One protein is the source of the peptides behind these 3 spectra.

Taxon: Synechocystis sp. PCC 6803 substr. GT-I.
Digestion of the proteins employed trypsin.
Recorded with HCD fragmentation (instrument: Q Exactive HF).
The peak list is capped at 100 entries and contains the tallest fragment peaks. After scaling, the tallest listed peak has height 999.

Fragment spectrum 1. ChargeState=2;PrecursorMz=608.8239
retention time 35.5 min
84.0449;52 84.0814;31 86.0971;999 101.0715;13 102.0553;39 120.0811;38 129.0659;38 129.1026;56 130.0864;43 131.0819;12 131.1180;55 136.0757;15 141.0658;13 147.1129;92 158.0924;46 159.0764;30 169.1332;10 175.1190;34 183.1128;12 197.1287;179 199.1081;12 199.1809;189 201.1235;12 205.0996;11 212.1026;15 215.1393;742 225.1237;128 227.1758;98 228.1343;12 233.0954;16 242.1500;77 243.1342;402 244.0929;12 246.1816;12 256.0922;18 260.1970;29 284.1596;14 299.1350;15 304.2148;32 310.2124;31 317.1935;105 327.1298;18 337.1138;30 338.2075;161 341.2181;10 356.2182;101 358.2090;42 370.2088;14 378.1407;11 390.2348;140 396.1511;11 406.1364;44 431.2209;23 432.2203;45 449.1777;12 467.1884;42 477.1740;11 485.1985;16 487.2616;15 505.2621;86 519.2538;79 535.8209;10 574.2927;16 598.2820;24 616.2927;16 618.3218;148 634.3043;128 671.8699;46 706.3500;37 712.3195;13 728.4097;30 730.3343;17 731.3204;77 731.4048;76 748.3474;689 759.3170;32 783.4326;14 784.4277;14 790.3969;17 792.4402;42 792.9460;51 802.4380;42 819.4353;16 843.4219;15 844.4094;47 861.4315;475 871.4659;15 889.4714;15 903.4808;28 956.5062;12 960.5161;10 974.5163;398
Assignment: EILLNEDGSVK
Assignment confidence: very strong, 99%
Ions assigned:
| m/z | ion |
|---|---|
| 84.04 | imm(E-H2O) |
| 84.08 | imm(K-NH3) |
| 86.10 | imm(L/I) |
| 102.06 | a1 |
| 129.10 | y1-H2O |
| 130.09 | y1-NH3 |
| 147.11 | y1 |
| 199.18 | int IL-CO |
| 215.14 | a2 |
| 225.12 | b2-H2O |
| 227.18 | int IL |
| 228.13 | int LN |
| 243.13 | b2 |
| 244.09 | int NE |
| 246.18 | y2 |
| 338.21 | b3-H2O |
| 341.22 | int LLN |
| 356.22 | b3 |
| 390.23 | y4 |
| 431.22 | y8++ |
| 505.26 | y5 |
| 616.29 | y6-H2O |
| 634.30 | y6 |
| 730.33 | y7-H2O |
| 731.32 | y7-NH3 |
| 748.35 | y7 |
| 843.42 | y8-H2O |
| 844.41 | y8-NH3 |
| 861.43 | y8 |
| 956.51 | y9-H2O |
| 974.52 | y9 |

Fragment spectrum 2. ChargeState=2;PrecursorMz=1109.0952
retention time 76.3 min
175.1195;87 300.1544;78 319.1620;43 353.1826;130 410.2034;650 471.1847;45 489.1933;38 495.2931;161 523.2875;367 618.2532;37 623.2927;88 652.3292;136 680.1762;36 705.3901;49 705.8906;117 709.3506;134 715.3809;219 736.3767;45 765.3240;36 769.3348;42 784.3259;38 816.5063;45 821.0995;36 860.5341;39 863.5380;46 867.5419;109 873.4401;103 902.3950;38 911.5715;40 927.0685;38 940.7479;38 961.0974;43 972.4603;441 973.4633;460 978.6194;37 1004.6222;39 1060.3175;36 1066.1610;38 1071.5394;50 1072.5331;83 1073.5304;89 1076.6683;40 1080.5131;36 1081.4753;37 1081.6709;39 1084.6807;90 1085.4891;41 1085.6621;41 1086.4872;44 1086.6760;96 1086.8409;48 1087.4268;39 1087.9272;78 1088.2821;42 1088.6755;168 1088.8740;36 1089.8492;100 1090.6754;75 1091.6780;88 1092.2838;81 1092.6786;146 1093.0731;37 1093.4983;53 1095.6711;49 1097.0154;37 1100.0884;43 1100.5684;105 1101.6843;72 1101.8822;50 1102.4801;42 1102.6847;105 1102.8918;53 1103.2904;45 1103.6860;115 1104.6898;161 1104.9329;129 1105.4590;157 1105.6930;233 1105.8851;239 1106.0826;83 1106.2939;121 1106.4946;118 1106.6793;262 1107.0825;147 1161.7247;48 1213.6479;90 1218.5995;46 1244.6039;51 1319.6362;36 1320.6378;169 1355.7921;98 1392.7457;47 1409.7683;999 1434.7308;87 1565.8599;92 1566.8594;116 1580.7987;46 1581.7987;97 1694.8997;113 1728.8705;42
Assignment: (-17.03)-QIQGLEGVPVINLHLWFDR
Assignment confidence: very strong, 99%
Ions assigned:
| m/z | ion |
|---|---|
| 175.12 | y1 |
| 300.15 | int GLE |
| 353.18 | b3 |
| 410.20 | b4 |
| 495.29 | a5 |
| 523.29 | b5 |
| 623.29 | y4 |
| 652.33 | b6 |
| 705.39 | y11++ |
| 709.35 | b7 |
| 736.38 | y5 |
| 873.44 | y6 |
| 1100.09 | parent-H2O++ |
| 1100.57 | y8 |
| 1213.65 | y9 |
| 1392.75 | y11-NH3 |
| 1409.77 | y11 |
| 1565.86 | y13 |
| 1566.86 | y13 isotope |
| 1694.90 | y14 |

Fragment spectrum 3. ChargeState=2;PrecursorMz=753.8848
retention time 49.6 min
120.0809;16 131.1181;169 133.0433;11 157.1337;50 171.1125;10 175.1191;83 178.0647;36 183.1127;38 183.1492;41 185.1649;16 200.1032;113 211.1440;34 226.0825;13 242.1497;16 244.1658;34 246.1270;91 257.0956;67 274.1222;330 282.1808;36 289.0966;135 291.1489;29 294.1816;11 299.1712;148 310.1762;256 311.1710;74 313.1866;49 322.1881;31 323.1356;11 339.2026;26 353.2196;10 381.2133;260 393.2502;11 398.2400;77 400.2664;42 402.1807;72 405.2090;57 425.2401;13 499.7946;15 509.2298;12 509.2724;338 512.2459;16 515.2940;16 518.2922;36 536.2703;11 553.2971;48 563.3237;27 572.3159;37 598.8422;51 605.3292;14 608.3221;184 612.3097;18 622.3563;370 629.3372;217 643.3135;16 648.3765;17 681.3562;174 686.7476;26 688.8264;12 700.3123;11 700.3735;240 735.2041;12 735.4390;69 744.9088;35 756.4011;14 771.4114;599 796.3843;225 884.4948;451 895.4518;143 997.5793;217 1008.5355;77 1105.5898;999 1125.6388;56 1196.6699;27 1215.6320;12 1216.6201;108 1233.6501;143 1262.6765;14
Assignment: LC(+57.02)QPLVDYITER
Assignment confidence: very strong, 99%
Ions assigned:
| m/z | ion |
|---|---|
| 133.04 | imm(C(cam)) |
| 175.12 | y1 |
| 246.13 | a2 |
| 274.12 | b2 |
| 339.20 | int QPL |
| 402.18 | b3 |
| 405.21 | y3 |
| 425.24 | int PLVD |
| 518.29 | y4 |
| 553.30 | y9++ |
| 608.32 | y10-H2O++ |
| 681.36 | y5 |
| 688.83 | y11-NH3++ |
| 796.38 | y6 |
| 895.45 | y7 |
| 1008.54 | y8 |
| 1105.59 | y9 |
| 1215.63 | y10-H2O |
| 1216.62 | y10-NH3 |
| 1233.65 | y10 |

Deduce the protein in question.
Phytoene dehydrogenase (pds, P29273).

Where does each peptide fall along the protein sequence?
LCQPLVDYITER (216-227), EILLNEDGSVK (239-249), QIQGLEGVPVINLHLWFDR (294-312).

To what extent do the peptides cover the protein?
Coverage = 42/472 residues = 9%.